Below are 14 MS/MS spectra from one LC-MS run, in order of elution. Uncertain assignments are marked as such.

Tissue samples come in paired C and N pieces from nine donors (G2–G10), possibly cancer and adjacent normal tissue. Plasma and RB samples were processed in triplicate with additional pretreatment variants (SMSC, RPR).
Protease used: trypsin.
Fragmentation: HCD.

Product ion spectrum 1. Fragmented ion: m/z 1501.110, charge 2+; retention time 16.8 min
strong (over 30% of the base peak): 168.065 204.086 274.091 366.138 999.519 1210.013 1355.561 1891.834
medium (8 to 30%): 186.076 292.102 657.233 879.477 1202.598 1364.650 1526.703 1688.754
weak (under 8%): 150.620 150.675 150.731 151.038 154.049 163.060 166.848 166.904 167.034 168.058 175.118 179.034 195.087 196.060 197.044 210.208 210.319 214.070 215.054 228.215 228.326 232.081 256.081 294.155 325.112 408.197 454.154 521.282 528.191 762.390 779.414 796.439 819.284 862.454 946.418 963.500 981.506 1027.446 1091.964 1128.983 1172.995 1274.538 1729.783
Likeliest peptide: GHVN[Glycan:HexNAc4Hex5NeuAc2]ITR, 90%
Identified fragments:
168.065  ox HexNAc-2H2O
175.118  y1
186.076  ox HexNAc-H2O
195.087  b2
204.086  ox HexNAc
274.091  ox NeuAc-H2O
292.102  ox NeuAc
294.155  b3
366.138  ox HexHexNAc
408.197  b4
521.282  b5
528.191  ox Hex2HexNAc
657.233  ox HexHexNAcNeuAc
796.439  Y0
999.519  Y1
1202.598  Y2
1364.650  Y3
1526.703  Y4
1688.754  Y5

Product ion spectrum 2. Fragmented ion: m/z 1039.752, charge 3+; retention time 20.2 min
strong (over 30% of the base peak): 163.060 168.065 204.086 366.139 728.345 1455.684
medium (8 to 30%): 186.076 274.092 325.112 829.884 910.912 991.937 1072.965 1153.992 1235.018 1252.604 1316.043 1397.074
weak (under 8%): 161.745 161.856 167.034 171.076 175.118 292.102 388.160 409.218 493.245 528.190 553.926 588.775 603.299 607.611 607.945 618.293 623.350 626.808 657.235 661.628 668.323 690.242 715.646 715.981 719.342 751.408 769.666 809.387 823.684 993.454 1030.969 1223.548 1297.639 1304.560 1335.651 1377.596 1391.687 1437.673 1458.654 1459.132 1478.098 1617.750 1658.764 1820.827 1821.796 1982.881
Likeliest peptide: SYHNQTISFR with an N-glycan of about 1865 Da, composition not settled, 90%
Identified fragments:
168.065  ox HexNAc-2H2O
175.118  y1
186.076  ox HexNAc-H2O
204.086  ox HexNAc
366.139  ox HexHexNAc
388.160  b3
409.218  y3
493.245  y8-NH3^2
528.190  ox Hex2HexNAc
607.611  Y3^3
607.945  Y3^3 iso1
623.350  y5
626.808  Y0^2
661.628  Y4^3
715.646  Y5^3
715.981  Y5^3 iso1
728.345  Y1^2
751.408  y6
829.884  Y2^2
910.912  Y3^2
991.937  Y4^2
1072.965  Y5^2
1252.604  Y0
1455.684  Y1
1658.764  Y2
1820.827  Y3
1982.881  Y4

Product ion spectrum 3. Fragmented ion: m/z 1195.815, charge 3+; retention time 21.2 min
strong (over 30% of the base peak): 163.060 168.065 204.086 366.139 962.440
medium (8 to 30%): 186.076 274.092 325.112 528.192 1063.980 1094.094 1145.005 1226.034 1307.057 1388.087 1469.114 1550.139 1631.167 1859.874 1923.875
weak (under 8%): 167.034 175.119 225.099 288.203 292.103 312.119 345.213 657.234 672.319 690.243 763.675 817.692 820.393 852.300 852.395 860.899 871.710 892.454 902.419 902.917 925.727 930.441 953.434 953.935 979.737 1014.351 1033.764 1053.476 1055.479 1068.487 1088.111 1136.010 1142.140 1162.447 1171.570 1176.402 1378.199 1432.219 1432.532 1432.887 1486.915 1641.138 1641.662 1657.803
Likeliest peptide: no reliable match

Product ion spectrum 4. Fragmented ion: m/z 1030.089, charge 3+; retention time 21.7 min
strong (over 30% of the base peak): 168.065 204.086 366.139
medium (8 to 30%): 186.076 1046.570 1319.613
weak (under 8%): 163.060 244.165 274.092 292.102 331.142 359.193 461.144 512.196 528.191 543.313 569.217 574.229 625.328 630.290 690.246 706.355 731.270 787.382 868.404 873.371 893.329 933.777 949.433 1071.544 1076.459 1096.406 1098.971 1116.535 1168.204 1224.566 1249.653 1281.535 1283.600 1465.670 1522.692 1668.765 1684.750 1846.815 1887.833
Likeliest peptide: NEC[Carbamidomethyl]GILADPK, glycosylated (about 1972 Da of glycan, composition uncertain), 90%
Identified fragments:
168.065  ox HexNAc-2H2O
186.076  ox HexNAc-H2O
204.086  ox HexNAc
244.165  y2
331.142  int C[Carbamidomethyl]GI
359.193  y3
366.139  ox HexHexNAc
461.144  b4
512.196  ox HexHexNAcFuc
528.191  ox Hex2HexNAc
543.313  y5
574.229  b5
873.371  b8
1116.535  Y0
1319.613  Y1
1465.670  Y1+Fuc
1522.692  Y2
1668.765  Y2+Fuc
1684.750  Y3

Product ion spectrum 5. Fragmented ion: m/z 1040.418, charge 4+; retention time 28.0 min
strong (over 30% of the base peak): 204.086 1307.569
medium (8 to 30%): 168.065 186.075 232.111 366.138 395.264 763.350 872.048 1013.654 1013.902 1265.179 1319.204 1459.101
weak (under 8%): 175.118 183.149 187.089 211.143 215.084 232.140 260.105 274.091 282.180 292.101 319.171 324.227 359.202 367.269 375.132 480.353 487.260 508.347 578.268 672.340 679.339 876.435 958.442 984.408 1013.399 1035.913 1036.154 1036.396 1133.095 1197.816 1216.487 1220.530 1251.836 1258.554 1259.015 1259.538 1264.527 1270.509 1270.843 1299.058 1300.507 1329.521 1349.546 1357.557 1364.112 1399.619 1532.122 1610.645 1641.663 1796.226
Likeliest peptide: C[Carbamidomethyl]APNFWNLTSGHGC[Carbamidomethyl]QPC[Carbamidomethyl]AC[Carbamidomethyl]HPSR with an N-glycan of about 1445 Da, composition not settled, 90%
Identified fragments:
168.065  ox HexNAc-2H2O
175.118  y1
186.075  ox HexNAc-H2O
204.086  ox HexNAc
359.202  y3
366.138  ox HexHexNAc
984.408  y8
1270.509  b22^2
1329.521  y11
1357.557  Y0^2
1459.101  Y1^2
1532.122  Y1+Fuc^2
1610.645  y14
1641.663  Y3^2

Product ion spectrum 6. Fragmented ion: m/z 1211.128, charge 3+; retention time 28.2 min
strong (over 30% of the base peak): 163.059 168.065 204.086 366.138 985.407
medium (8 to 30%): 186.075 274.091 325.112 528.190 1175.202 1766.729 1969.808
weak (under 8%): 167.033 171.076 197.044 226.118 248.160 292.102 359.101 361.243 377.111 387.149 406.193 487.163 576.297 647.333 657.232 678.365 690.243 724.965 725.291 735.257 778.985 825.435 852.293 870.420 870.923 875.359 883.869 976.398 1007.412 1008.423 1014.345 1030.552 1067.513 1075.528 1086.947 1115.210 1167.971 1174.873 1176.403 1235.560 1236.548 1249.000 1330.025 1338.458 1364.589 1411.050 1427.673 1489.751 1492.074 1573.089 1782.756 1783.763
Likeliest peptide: DTC[Carbamidomethyl]TQEC[Carbamidomethyl]SYFNITK, glycosylated (about 1865 Da of glycan, composition uncertain), 90%
Identified fragments:
168.065  ox HexNAc-2H2O
186.075  ox HexNAc-H2O
204.086  ox HexNAc
248.160  y2
359.101  b3-H2O
361.243  y3
366.138  ox HexHexNAc
377.111  b3
528.190  ox Hex2HexNAc
724.965  Y2^3
735.257  b6
778.985  Y3^3
883.869  Y0^2
985.407  Y1^2
1086.947  Y2^2
1167.971  Y3^2
1249.000  Y4^2
1330.025  Y5^2
1766.729  Y0
1969.808  Y1

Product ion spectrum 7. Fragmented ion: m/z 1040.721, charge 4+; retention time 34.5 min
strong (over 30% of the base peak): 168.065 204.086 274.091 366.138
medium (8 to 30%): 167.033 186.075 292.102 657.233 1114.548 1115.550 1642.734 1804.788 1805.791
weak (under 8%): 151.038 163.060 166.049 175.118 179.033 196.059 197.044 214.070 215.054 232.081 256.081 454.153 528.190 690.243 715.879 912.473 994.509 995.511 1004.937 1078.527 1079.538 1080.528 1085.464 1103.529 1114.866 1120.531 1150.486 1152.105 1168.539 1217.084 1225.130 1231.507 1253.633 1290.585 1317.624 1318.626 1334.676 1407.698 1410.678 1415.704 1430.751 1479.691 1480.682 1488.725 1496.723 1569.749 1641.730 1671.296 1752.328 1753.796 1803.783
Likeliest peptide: no peptide assigned

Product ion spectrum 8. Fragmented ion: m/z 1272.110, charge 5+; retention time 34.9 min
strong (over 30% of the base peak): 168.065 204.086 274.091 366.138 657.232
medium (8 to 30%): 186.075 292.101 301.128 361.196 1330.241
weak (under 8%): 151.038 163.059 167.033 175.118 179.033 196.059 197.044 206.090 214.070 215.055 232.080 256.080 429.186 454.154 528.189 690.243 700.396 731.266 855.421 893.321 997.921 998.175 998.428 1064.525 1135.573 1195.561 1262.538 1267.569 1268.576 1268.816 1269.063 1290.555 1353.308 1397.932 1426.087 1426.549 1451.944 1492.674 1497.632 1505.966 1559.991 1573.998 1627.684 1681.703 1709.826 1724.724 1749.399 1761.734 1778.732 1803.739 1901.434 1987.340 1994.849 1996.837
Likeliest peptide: unidentified

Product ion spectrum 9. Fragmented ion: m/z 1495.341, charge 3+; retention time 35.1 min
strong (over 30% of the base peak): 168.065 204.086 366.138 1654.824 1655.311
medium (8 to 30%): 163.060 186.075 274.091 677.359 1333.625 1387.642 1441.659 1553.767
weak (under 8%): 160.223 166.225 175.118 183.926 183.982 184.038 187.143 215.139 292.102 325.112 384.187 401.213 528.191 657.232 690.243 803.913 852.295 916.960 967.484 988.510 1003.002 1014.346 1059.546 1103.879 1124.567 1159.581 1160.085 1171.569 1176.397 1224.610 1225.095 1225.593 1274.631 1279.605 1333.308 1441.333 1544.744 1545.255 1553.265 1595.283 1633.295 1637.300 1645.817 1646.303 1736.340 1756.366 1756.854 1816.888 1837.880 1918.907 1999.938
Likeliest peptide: unassigned

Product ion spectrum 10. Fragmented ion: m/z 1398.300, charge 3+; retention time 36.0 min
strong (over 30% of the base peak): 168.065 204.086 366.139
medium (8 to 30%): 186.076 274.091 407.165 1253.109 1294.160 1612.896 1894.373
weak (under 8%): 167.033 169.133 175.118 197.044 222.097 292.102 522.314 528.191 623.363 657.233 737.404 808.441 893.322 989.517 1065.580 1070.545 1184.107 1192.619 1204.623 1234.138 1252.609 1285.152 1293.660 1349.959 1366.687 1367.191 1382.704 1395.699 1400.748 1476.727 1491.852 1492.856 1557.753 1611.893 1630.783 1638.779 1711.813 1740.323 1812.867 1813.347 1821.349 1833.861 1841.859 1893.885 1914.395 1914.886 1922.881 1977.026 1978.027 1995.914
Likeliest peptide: LGLSFNSISAVDNGSLANTPHLR with an N-glycan of about 1810 Da, composition not settled, 90%
Identified fragments:
168.065  ox HexNAc-2H2O
175.118  y1
186.076  ox HexNAc-H2O
204.086  ox HexNAc
366.139  ox HexHexNAc
522.314  y4
528.191  ox Hex2HexNAc
623.363  y5
737.404  y6
808.441  y7
1065.580  y10
1204.623  b12
1293.660  Y1^2
1294.160  Y1^2 iso1
1366.687  Y1+Fuc^2
1367.191  Y1+Fuc^2 iso1

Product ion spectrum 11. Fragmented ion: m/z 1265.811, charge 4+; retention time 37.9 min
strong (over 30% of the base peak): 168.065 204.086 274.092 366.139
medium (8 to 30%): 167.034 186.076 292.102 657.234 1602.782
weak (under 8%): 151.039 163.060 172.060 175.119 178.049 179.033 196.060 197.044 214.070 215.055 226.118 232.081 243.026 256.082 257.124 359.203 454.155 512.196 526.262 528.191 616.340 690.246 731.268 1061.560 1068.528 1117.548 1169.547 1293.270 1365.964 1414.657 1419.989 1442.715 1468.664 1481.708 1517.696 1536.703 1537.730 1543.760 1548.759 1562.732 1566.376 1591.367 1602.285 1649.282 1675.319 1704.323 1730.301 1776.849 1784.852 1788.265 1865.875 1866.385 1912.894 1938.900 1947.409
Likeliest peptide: AGQPATAFSQQDLLDGAVLYSHN[Glycan:HexNAc4Hex5Fuc1NeuAc1]GSLSPR, 90%
Identified fragments:
168.065  ox HexNAc-2H2O
175.119  y1
186.076  ox HexNAc-H2O
204.086  ox HexNAc
226.118  int QP
257.124  b3
274.092  ox NeuAc-H2O
292.102  ox NeuAc
359.203  y3
366.139  ox HexHexNAc
512.196  ox HexHexNAcFuc
526.262  b6
528.191  ox Hex2HexNAc
616.340  y6
657.234  ox HexHexNAcNeuAc
1068.528  Y1^3
1602.285  Y1^2
1602.782  Y1^2 iso1
1675.319  Y1+Fuc^2
1776.849  Y2+Fuc^2
1784.852  Y3^2
1865.875  Y4^2
1866.385  Y4^2 iso1

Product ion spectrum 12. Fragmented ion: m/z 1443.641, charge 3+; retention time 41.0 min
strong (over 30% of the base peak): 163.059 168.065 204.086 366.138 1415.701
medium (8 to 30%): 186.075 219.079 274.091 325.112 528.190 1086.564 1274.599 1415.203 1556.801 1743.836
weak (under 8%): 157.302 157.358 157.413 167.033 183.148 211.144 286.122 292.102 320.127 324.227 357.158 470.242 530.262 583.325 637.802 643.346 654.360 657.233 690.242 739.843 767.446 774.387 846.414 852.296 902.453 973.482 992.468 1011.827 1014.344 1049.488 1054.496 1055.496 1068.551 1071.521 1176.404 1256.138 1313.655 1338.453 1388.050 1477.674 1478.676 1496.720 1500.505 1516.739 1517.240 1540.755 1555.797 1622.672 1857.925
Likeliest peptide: M[Oxidation]ATPLLMQALPMGALPQGPMQNATK plus an N-glycan near 1703 Da; its composition is open, 90%
Identified fragments:
168.065  ox HexNAc-2H2O
183.148  int PL-CO
186.075  ox HexNAc-H2O
204.086  ox HexNAc
211.144  int PL
219.079  b2
286.122  int PMG
320.127  b3
324.227  int PLL
357.158  int PMQ
366.138  ox HexHexNAc
470.242  int PMGAL
528.190  ox Hex2HexNAc
530.262  b5
583.325  int PLLMQ
643.346  b6
654.360  int PLLMQA
774.387  b7
846.414  y8
973.482  b9
1054.496  y10-NH3
1055.496  y10-NH3 iso1
1068.551  b10-H2O
1071.521  y10
1086.564  b10
1313.655  Y0^2
1415.203  Y1^2
1415.701  Y1^2 iso1
1516.739  Y2^2
1517.240  Y2^2 iso1
1540.755  y15
1555.797  b15
1556.801  b15 iso1

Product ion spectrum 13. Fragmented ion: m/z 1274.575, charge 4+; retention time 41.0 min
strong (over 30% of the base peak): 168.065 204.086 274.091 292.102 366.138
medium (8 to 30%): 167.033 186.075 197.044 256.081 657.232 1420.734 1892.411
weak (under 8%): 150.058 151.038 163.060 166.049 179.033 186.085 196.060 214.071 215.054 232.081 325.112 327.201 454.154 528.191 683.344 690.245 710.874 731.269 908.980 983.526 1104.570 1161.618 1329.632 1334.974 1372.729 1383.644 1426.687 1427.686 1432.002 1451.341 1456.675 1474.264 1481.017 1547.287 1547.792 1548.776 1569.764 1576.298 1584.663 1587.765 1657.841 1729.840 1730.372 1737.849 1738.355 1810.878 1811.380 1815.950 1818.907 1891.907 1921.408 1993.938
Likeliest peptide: not identified

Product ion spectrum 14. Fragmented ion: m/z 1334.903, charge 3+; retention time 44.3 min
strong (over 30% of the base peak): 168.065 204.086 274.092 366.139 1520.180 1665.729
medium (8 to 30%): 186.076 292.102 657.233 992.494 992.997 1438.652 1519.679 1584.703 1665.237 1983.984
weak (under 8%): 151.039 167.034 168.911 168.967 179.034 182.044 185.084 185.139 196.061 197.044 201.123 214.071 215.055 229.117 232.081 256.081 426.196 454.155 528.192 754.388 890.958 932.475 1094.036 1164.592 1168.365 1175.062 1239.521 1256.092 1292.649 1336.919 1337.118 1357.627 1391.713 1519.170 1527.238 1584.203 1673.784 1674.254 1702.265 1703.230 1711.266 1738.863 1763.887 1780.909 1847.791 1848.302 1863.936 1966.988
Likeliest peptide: DLQSLEDILHQVENK with an N-glycan of about 2222 Da, composition not settled, 90%
Identified fragments:
168.065  ox HexNAc-2H2O
186.076  ox HexNAc-H2O
201.123  a2
204.086  ox HexNAc
229.117  b2
274.092  ox NeuAc-H2O
292.102  ox NeuAc
366.139  ox HexHexNAc
426.196  b4-H2O
528.192  ox Hex2HexNAc
657.233  ox HexHexNAcNeuAc
754.388  y6
890.958  Y0^2
992.494  Y1^2
992.997  Y1^2 iso1
1094.036  Y2^2
1164.592  b10
1175.062  Y3^2
1256.092  Y4^2
1292.649  b11
1337.118  Y5^2
1391.713  b12
1780.909  Y0
1983.984  Y1